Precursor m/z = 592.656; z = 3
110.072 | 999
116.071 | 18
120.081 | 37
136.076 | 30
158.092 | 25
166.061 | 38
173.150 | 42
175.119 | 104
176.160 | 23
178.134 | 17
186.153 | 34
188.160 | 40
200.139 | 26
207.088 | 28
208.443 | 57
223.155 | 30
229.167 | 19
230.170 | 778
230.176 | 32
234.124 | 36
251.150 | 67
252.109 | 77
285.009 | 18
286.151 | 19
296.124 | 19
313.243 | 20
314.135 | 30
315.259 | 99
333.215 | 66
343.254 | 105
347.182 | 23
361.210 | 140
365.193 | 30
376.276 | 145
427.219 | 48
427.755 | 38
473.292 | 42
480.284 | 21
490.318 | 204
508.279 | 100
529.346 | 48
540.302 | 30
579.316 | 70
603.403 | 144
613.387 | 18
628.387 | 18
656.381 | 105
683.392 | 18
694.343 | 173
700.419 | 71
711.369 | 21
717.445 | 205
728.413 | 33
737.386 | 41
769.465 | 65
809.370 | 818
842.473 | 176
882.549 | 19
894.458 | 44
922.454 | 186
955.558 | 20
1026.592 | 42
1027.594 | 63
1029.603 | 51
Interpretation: [TMT6plex]-MFADDLHNLNK[TMT6plex]
Estimated confidence: confident, 99%
Chemical formula: C73[13C]8H128N18[15N]2O22S; Explained intensity: 72%; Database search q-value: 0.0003; Taxon: Homo sapiens; Precursor neutral mass: 1774.946 Da; Residues the ladder does not order: none
Fragment assignments: Imm-H = 110.07, b5 = 809.37, intact tag = 230.17, y4 = 717.45, y2 = 490.32, b6 = 922.45, b4 = 694.34, y1 = 376.28, y3 = 603.40, b1 = 361.21, b2 = 508.28, internal HN = 252.11, y4-NH3 = 700.42, b3 = 579.32, internal LH = 251.15, a1 = 333.22, a6 = 894.46, y2-NH3 = 473.29, y5++ = 427.76, Imm-F = 120.08, internal LH-CO = 223.16, internal LHN = 365.19, a2 = 480.28

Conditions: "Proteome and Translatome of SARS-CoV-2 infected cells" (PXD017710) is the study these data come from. Sample origin: Homo sapiens. The sample: run type: fraction series; material: cells; fraction: 5. Protease used: trypsin. Acquisition details: instrument Q Exactive HF, fragmentation HCD.